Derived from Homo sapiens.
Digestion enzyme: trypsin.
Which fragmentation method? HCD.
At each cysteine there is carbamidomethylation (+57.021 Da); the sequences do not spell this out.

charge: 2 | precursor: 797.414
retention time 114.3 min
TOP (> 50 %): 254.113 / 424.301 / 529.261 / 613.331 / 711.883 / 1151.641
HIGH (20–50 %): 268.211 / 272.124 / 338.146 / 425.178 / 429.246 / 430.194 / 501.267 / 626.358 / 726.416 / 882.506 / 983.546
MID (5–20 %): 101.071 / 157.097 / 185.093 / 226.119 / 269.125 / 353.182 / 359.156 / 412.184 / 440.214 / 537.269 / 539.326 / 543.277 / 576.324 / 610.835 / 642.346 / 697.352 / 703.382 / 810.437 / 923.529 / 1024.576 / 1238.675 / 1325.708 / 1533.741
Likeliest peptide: (+43.01)-GAPSSPATGVLPSPQGK
Reliability: 0.99
Molecular formula: C68H112N20O24 | Explained intensity: 59% | Cleavages seen: 9 of 16 | Protein match: Nucleoporin NUP188 (NUP188, Q5SRE5) | Observed mass: 1592.813 Da
Fragment ions:
Q immonium: 101.071
internal-GV: 157.097
internal-PS: 185.093
internal-PQ: 226.119
internal-PSS-H2O: 254.113
b3: 269.125
internal-PSS: 272.124
b4-H2O: 338.146
b5-H2O: 425.178
y4: 429.246
internal-PSSPA: 440.214
y12++: 576.324
y13-H2O++: 610.835
y6: 613.331
y15++: 711.883
y7: 726.416
y9: 882.506
y10: 983.546
y12: 1151.641
y13: 1238.675
y14: 1325.708